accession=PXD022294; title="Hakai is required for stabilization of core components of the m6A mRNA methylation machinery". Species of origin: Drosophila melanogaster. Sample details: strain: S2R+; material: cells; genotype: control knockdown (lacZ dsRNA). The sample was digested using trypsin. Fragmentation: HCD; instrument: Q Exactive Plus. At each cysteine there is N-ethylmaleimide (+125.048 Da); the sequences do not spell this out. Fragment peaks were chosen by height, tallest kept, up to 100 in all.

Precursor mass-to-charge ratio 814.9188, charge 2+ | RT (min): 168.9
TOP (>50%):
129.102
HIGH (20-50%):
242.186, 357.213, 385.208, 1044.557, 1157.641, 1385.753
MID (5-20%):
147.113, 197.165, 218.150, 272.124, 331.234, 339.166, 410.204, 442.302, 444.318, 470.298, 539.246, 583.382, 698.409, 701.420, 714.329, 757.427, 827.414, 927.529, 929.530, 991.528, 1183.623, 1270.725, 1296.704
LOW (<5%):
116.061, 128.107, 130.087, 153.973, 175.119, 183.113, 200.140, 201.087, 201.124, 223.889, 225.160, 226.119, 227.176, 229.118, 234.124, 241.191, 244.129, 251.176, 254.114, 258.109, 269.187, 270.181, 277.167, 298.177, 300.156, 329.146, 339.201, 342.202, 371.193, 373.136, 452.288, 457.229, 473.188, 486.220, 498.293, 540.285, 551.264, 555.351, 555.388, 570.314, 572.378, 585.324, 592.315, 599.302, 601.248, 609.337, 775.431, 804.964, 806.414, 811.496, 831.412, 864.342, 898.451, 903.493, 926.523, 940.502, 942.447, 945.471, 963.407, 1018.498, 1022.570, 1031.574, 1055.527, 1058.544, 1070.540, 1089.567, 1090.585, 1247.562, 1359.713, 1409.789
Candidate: (pyro)-QVQAEVPGSPIFVM(ox)K
Confidence: fairly confident
Formula: C74H117N17O22S
Calculated monoisotopic mass: 1627.8280 Da
Error: -3.0 ppm
Share of listed intensity explained: 27%
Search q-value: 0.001
Assignments:
- 129.102: y1-H2O
- 130.087: y1-NH3
- 147.113: y1
- 183.113: a2
- 339.166: b3
- 410.204: b4
- 539.246: b5
- 540.285: y4
- 806.414: parent-NH3^2
- 927.529: y9-CH4SO
- 991.528: y9
- 1089.567: b11
Probable co-eluting peptide: IKDIIDLDEQILAK, 2+, precursor 813.97. Ions: y2 218.150, b2 242.186, y3 331.234, b3 357.213, y4 444.318, b4 470.298, y5 572.378, b5 583.382, b6 698.409, y6 701.420, b7 811.496, b8 926.523, y8 929.530, y9 1044.557, y10 1157.641, b10 1183.623, y11 1270.725, b11 1296.704, y12 1385.753, b12 1409.789